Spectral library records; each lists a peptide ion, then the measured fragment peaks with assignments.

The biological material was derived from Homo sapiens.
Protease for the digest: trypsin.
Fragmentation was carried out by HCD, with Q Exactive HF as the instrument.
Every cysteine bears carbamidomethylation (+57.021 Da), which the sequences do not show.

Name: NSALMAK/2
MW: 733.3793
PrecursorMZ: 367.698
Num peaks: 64
56.050 74
60.045 102 immonium S
70.066 566
72.081 790
74.061 185
84.045 280
84.081 608 immonium K-NH3
86.097 999 immonium L/I
87.056 192 a1+
88.040 82
101.071 114
102.055 176
110.072 594
112.088 65
120.081 527
125.071 93
129.066 58
129.102 665 y1-H2O+
130.086 89 y1-NH3+
131.027 67
136.076 360
141.102 66
143.118 145
147.113 192 y1+
158.093 84
159.092 75
173.129 306
175.119 637
183.113 98
187.144 193
197.128 79
201.124 120 y2-NH3+
218.150 119 y2+
221.128 59
223.107 86
226.119 57
244.166 68
247.108 244
255.145 75
265.119 161
272.172 313
273.121 109 b3+
285.658 80
288.203 58
290.146 158
308.136 112
315.112 64
343.210 407
349.192 68 y3+
358.142 65
401.215 76
403.231 71
442.278 388
476.225 66
478.209 243
483.268 62
485.217 108
505.281 76
519.278 115
533.308 130 y5+
535.285 97
570.305 65
603.306 81
620.334 81 y6+
Estimated probability: 98%